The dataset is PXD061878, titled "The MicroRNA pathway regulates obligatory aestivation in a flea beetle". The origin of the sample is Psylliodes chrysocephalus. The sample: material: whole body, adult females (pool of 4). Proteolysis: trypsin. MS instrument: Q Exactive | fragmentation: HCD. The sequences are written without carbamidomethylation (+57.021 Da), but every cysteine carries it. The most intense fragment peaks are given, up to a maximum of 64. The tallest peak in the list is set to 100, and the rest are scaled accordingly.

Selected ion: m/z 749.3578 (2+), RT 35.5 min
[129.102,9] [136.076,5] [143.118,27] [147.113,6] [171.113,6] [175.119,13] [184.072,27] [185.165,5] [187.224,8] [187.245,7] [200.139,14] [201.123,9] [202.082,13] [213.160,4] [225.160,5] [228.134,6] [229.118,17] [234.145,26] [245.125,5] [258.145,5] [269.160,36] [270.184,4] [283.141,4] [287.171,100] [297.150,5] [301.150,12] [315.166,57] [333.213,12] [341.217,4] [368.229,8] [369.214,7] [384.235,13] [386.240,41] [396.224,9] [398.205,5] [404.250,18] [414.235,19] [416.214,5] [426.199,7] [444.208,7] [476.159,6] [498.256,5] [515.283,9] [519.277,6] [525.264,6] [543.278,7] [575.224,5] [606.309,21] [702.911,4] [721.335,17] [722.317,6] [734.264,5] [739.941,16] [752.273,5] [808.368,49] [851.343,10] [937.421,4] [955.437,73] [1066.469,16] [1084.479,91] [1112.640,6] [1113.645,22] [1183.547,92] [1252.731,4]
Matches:
* GSGIVEFSDSDAVSK: secure, 99%
Precursor error: +1.1 ppm
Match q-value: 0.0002
Protein's organism: Psylliodes chrysocephalus
Residues whose order the peaks leave open: G1-G3
Annotated peaks: 147.113 is y1, 234.145 is y2, 333.213 is y3, 404.250 is y4, 519.277 is y5, 606.309 is y6, 721.335 is y7, 808.368 is y8, 955.437 is y9, 1084.479 is y10, 1183.547 is y11, 202.082 is b3, 315.166 is b4, 414.235 is b5, 543.278 is b6, 129.102 is y1-H2O, 386.240 is y4-H2O, 937.421 is y9-H2O, 1066.469 is y10-H2O, 184.072 is b3-H2O, 396.224 is b5-H2O, 525.264 is b6-H2O, 287.171 is a4, 515.283 is a6, 143.118 is internal GI-CO, 171.113 is internal GI, 185.165 is internal IV-CO, 201.123 is internal VE-CO, 213.160 is internal IV, 229.118 is internal VE, 258.145 is internal SGI